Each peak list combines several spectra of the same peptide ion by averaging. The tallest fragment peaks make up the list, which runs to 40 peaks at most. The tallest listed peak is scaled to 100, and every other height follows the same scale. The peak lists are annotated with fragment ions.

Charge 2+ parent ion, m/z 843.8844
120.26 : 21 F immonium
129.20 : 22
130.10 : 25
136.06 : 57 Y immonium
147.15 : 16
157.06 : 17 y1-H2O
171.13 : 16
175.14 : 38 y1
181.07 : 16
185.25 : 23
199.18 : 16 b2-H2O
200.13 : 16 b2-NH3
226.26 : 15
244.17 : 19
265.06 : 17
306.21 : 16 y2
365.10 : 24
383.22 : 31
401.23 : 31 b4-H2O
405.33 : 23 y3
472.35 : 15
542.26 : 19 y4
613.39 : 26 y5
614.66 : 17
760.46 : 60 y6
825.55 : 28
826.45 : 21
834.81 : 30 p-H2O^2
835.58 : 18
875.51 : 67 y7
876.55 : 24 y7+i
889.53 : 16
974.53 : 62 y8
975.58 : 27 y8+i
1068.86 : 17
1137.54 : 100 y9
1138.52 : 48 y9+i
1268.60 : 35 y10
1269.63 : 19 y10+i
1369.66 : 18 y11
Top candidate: ESTTMYVDFAHVMR
Certainty: 0.99
Modifications: none | Elemental formula: C73H111N19O23S2 | Intensity explained: 68% | Bond coverage: 11 of 13 | Residues whose order the peaks leave open: E1-T3

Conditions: The sample was prepared from Zea mays. Fragmented by HCD. Expect fragment mass errors of up to 0.5 m/z.